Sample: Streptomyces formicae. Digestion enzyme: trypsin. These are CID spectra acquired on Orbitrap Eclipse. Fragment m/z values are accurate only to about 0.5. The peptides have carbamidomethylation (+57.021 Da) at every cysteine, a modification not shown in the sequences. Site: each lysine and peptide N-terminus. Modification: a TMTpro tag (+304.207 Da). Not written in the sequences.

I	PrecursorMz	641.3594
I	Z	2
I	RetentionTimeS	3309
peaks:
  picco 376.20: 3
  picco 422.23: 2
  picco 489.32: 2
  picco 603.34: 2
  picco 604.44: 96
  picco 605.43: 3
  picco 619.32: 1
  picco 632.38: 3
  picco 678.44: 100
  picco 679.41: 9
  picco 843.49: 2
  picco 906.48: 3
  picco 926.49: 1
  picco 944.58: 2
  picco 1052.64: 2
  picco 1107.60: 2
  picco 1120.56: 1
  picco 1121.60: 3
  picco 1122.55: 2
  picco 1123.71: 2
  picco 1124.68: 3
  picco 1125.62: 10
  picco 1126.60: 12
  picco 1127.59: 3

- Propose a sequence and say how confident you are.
  AIDPAATYR
Chance of being right: 0.99

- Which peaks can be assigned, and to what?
  y6 = 678.44; b3 = 604.44; y6 13C = 679.41; b1 = 376.20; y8 = 906.48; b3 13C = 605.43; precursor-H2O 2+ = 632.38; b6 = 843.49; b7 = 944.58; b2 = 489.32; y3-NH3 = 422.23; b8 = 1107.60; b7-H2O = 926.49

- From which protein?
  5'-nucleotidase (KY5_3801c, A0A291QAT5), residues 546 to 554.

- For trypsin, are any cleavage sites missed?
  No missed sites.